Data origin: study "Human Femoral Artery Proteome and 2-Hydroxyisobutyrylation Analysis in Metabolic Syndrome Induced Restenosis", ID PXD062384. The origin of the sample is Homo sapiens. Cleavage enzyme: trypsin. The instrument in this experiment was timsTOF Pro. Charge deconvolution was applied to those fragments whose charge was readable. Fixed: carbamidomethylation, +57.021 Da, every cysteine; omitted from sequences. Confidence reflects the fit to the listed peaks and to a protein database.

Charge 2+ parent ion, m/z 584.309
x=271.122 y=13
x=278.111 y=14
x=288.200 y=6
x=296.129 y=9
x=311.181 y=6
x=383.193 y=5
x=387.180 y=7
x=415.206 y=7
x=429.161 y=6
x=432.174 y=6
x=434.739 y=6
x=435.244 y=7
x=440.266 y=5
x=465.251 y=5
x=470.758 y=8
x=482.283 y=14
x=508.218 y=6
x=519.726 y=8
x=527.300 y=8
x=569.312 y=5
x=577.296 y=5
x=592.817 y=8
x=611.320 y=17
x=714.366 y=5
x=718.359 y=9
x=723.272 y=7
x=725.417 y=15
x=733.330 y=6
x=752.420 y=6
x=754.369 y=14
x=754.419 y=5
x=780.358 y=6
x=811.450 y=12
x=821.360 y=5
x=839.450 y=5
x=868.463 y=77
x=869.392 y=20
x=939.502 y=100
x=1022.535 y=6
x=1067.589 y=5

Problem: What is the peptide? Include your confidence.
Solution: DIAGSLEGHLR
Probability: 99%

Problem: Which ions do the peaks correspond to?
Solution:
mz,ion
288.200,y2
434.739,y8++
465.251,y4-NH3
482.283,y4
611.320,y5
811.450,y7
868.463,y8
939.502,y9

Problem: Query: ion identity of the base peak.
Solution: The m/z 939.502 peak is y9, meaning the last 9 residues (AGSLEGHLR), charge 1+.

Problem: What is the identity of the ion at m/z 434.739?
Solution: That's y8++ at m/z 434.739, in other words the last 8 residues (GSLEGHLR), charge 2+.

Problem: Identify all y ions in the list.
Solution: y2, y4, y5, y7, y8 and y9.